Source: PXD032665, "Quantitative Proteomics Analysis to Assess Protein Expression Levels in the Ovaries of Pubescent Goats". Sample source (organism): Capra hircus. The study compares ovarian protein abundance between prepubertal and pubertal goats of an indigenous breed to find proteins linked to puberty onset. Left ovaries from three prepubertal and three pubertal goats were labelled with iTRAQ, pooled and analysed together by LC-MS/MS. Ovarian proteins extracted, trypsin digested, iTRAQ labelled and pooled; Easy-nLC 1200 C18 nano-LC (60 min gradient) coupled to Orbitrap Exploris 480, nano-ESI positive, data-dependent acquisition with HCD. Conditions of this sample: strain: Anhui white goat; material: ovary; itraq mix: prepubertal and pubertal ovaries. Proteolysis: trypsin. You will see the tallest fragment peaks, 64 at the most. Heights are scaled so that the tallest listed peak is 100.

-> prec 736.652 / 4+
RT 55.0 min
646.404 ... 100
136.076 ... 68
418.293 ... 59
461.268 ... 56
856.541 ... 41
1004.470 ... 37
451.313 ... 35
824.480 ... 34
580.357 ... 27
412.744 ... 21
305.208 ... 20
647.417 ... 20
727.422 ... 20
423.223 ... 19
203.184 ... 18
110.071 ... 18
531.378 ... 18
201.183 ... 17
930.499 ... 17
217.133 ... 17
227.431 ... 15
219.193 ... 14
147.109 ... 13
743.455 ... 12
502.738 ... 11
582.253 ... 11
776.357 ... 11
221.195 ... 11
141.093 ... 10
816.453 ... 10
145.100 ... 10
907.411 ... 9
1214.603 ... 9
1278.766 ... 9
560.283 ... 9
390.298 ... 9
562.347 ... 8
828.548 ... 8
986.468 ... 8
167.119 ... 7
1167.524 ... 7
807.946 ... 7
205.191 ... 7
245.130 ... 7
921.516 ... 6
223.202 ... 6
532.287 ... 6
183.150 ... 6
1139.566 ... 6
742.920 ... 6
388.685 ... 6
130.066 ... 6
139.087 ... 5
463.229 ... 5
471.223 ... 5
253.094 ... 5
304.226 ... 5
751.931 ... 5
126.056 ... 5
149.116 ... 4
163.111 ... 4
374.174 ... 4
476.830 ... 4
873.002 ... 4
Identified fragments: y1 at 451.313, y2 at 580.357, y3 at 727.422, y4 at 824.480, y4++ at 412.744, y5 at 921.516, y5++ at 461.268, b1 at 418.293, b2 at 531.378, b3 at 646.404, b4 at 743.455, b5 at 856.541, b9 at 1278.766, b11++ at 751.931, b12++ at 816.453, b13++ at 873.002, b14++ at 930.499, y2-H2O at 562.347, b11-H2O++ at 742.920, a1 at 390.298, a5 at 828.548, DPLP internal at 423.223, PIDH internal at 463.229, PPFE internal at 471.223, PPIDH internal at 560.283, H immonium at 110.071, Y immonium at 136.076
Sequence: [iTRAQ8plex]-IIDPLPPIDHSEIDYPPFEK[iTRAQ8plex]
P(correct): 0.99
Mods: an iTRAQ 8-plex tag on the N-terminus and an iTRAQ 8-plex tag on K20
Calculated mass: 2942.5891 Da
Share of listed intensity explained: 63%
Precursor neutral mass: 2942.579 Da
Order not shown by the fragments: P6-D9, H10-S11